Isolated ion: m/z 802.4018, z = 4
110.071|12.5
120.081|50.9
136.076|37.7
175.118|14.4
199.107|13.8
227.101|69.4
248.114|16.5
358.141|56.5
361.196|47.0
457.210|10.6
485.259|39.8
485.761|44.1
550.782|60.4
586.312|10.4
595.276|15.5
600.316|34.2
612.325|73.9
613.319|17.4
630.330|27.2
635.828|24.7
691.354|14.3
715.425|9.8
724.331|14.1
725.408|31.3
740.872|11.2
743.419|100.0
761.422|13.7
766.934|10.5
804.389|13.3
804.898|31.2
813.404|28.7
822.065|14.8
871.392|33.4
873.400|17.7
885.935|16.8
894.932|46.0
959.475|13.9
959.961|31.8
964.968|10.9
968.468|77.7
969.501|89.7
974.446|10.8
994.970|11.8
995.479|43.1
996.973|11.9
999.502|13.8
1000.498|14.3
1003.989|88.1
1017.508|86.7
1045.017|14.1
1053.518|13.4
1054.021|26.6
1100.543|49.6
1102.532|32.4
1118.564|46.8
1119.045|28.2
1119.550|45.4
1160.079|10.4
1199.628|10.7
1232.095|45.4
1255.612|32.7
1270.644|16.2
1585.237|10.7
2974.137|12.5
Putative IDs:
* [-17.0265]-QHLPATLPEMVAFYQELHTPTQGQTMVR (90%)
Chemical formula: C143H220N38O42S2; Precursor error: +2.9 ppm; Matched intensity: 62%; From protein: UNC5C-like protein (UNC5CL, Q8IV45); Residues: 67-94; Species: Homo sapiens
Peak labels:
mz,ion
1003.989,y17++
1017.508,y9
968.468,y16++
227.101,int(PE)
550.782,y10-H2O++
358.141,int(PEM)
120.081,immonium F
1100.543,y10-H2O
1118.564,y10
894.932,y15++
1232.095,y21++
1119.550,y19++ isotope
485.761,b9++
995.479,y17-NH3++
136.076,immonium Y
1255.612,y11
959.961,y16-NH3++
804.898,y14-NH3++
813.404,y14++
1119.045,y19++
1054.021,y18++ isotope
613.319,b6-H2O
885.935,y15-H2O++
175.118,y1
1000.498,y9-NH3
691.354,y6
1045.017,b18++
959.475,y16-H2O++
999.502,y9-H2O
199.107,int(TP)
1053.518,y18++
804.389,y14-H2O++
110.071,immonium H
994.970,y17-H2O++
740.872,y13-NH3++
457.210,int(PEMV)

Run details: Origin (species): Homo sapiens. The peptides result from digestion with trypsin. Fragmentation mode: HCD.